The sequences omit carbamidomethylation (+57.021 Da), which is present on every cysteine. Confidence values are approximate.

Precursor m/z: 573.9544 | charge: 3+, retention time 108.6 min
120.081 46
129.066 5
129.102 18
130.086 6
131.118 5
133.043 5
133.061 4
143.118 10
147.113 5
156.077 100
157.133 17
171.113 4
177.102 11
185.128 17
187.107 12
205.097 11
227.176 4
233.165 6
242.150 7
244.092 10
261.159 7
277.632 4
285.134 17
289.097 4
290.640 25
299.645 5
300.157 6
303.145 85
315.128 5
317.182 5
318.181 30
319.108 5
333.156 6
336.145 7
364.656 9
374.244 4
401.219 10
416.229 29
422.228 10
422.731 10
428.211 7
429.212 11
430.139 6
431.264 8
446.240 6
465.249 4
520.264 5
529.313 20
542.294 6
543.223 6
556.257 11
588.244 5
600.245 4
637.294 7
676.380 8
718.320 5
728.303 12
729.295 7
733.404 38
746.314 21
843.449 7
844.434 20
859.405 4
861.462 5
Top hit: LADQCTGLQGFLIFH
Probability: 99%
Runners-up: none
Molecular formula: C78H118N20O22S
Cleavages seen: 12 of 14
Precursor neutral mass: 1718.841 Da
Stretches of unproven order: L1-A2, T6-G7
What each peak is: 156.077: y1, 303.145: y2, 416.229: y3, 529.313: y4, 676.380: y5, 733.404: y6, 861.462: y7, 185.128: b2, 300.157: b3, 428.211: b4, 588.244: b5, 746.314: b7, 859.405: b8, 285.134: y2-H2O, 844.434: y7-NH3, 728.303: b7-H2O, 157.133: a2, 718.320: a7, 143.118: GL-CO internal, 171.113: GL internal, 177.102: GF-CO internal, 205.097: GF internal, 227.176: LI internal, 233.165: FL-CO internal, 242.150: LQ internal, 244.092: DQ internal, 261.159: FL internal, 289.097: QC internal, 315.128: ADQ internal, 318.181: GFL internal, 319.108: CTG internal, 333.156: QGF internal, 374.244: FLI internal, 431.264: GFLI internal, 446.240: LQGF internal, 120.081: imm. F, 133.043: imm. C(cam)

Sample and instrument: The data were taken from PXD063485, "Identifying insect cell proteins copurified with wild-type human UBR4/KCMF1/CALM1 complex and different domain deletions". The sample material stems from Trichoplusia ni. The protease here was trypsin. Mass spectrometer: Orbitrap Exploris 480. Fragmentation method: HCD.